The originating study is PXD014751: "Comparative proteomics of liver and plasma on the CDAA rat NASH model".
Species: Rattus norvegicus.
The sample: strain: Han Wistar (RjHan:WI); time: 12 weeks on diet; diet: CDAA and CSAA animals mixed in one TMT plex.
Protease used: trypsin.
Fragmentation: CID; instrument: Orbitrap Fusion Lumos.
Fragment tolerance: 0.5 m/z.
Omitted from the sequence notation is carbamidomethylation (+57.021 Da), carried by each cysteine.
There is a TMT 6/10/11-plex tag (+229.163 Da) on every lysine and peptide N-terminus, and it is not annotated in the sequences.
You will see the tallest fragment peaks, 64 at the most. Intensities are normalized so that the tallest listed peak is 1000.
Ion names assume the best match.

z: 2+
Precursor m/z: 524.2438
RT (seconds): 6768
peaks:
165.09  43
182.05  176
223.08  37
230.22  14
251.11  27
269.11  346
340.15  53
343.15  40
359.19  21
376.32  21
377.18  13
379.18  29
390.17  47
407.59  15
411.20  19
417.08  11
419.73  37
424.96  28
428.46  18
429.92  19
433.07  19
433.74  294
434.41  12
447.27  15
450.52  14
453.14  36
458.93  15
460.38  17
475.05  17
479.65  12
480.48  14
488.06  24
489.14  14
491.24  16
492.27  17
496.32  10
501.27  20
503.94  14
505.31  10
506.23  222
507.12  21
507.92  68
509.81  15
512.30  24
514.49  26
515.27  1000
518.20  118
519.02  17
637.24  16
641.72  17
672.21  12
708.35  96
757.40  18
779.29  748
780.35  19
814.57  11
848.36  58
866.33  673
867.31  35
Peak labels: 182.05 y1, 269.11 y2, 340.15 y3, 708.35 b4, 779.29 b5, 866.33 b6, 251.11 y2-H2O, 848.36 b6-H2O, 515.27 p-H2O^2, 780.35 b5 M+1, 867.31 b6 M+1
Match: YDEAASY
ID confidence: 0.98
Could also be: n/a
PTMs: only the fixed ones; Chemical formula: C44[13C]4H67N8[15N]O17; Theoretical neutral mass: 1046.4759 Da; Precursor error: -2.8 ppm; Explained intensity: 67%; Specificity: one end was not made by the enzyme